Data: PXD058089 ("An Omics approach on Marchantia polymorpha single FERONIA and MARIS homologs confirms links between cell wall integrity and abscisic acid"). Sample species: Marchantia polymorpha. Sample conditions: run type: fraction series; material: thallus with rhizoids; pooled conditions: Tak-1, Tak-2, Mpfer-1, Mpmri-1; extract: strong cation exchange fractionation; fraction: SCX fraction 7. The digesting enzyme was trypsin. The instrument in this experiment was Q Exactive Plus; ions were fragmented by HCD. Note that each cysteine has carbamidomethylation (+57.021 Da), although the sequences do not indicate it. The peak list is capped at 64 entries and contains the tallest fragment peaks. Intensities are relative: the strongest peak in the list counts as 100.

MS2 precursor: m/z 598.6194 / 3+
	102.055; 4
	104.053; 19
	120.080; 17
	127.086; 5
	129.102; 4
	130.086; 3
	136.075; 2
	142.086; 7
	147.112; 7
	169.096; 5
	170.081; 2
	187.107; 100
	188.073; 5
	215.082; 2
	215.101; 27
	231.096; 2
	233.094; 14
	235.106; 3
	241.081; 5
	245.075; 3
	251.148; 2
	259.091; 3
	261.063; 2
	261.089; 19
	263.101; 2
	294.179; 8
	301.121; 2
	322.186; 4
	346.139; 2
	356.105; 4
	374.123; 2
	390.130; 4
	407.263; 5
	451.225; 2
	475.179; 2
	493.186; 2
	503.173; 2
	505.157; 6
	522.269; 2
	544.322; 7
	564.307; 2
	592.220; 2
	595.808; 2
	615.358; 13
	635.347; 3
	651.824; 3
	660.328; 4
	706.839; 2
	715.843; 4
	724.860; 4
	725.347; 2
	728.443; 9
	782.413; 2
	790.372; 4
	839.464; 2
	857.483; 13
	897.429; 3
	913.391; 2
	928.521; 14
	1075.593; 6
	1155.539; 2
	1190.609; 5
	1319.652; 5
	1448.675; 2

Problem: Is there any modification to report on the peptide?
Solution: No modifications to list.

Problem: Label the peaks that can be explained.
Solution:
147.112,y1
294.179,y2
407.263,y3
544.322,y4
615.358,y5
728.443,y6
857.483,y7
928.521,y8
1075.593,y9
1190.609,y10
595.808,y10^2+
1319.652,y11
660.328,y11^2+
724.860,y12^2+
790.372,y13^2+
215.101,b2
346.139,b3
475.179,b4
129.102,y1-18
130.086,y1-17
839.464,y7-18
651.824,y11-17^2+
715.843,y12-18^2+
187.107,a2
231.096,int(EE-28)
233.094,int(ME-28)
235.106,int(DF-28)
241.081,int(EE-18)
245.075,int(ED)
251.148,int(HI)
259.091,int(EE)
261.089,int(ME)
263.101,int(DF)
322.186,int(IAH)
390.130,int(MEE)
451.225,int(EIAH)
505.157,int(MEED)
102.055,imm. E
104.053,imm. M
120.080,imm. F

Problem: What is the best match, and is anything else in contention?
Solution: DVMEEDFAEIAHIFK
Confidence in the match: almost certain, 99%

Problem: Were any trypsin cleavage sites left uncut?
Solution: None.

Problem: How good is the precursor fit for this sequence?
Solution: Theoretical m/z 598.6187; mass error +1.2 ppm.

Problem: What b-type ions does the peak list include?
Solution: b2, b3 and b4.

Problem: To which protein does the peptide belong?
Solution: ACT domain-containing protein (Mp_5g09820, A0AAF6BGQ3), residues 118 to 132.